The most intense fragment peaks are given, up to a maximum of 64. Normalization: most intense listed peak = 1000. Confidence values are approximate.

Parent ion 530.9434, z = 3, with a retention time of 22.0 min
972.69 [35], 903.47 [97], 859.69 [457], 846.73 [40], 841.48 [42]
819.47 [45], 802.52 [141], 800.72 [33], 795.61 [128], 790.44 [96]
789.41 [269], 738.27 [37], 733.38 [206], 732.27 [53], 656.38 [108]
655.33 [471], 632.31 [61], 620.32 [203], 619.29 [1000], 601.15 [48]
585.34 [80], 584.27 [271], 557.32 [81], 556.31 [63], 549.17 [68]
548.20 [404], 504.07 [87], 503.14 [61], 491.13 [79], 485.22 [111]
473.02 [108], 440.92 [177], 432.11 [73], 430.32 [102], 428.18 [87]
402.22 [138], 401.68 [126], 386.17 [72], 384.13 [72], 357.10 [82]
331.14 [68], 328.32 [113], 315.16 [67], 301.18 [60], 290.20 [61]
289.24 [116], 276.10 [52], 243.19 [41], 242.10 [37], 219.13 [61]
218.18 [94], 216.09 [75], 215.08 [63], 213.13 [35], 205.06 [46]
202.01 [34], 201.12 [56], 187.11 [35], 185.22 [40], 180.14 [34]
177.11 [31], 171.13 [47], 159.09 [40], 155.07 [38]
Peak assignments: 218.18 [y2+ +AK] | 289.24 [y3+ +A] | 491.13 [y5+ +SD] | 548.20 [y6+ +G] | 619.29 [y7+ +A] | 789.41 [y9+ +GI] | 504.07 [y11++ +AM[Oxidation]] | 315.16 [b3+ +KAD] | 428.18 [b4+ +I] | 485.22 [b5+ +G] | 584.27 [b6+ +V] | 655.33 [b7+ +A] | 328.32 [b7++] | 802.52 [b8+ +M[Oxidation]] | 401.68 [b8++] | 859.69 [b9+ +G] | 430.32 [b9++] | 972.69 [b10+ +I] | 201.12 [y2-NH3+] | 549.17 [y6+ isotope] | 585.34 [b6+ isotope] | 620.32 [y7+ isotope] | 656.38 [b7+ isotope] | 790.44 [y9+ isotope]
Top candidate: KADIGVAM[Oxidation]GIAGSDAAK
Posterior probability: 99%
Mods: oxidation on M8
Elemental formula: C66H115N19O24S
Cleavages seen: 12 of 16
Source protein: Potassium-transporting ATPase alpha chain 1 (ATP4A, P20648)
Protein positions: 738-754
Order taken from the database: K1-D3, S13-D14, A16-K17

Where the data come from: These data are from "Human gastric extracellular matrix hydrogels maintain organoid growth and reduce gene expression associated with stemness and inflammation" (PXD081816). The material is from Homo sapiens. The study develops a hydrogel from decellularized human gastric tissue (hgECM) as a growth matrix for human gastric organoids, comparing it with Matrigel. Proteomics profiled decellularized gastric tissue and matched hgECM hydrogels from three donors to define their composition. Sample conditions: clinical group: normal; extract: chloroform/methanol precipitated protein, tryptic digest. Proteins were proteolysed with trypsin. Acquisition was done on Orbitrap Eclipse. The fragment scans are low resolution (about ±0.5 m/z).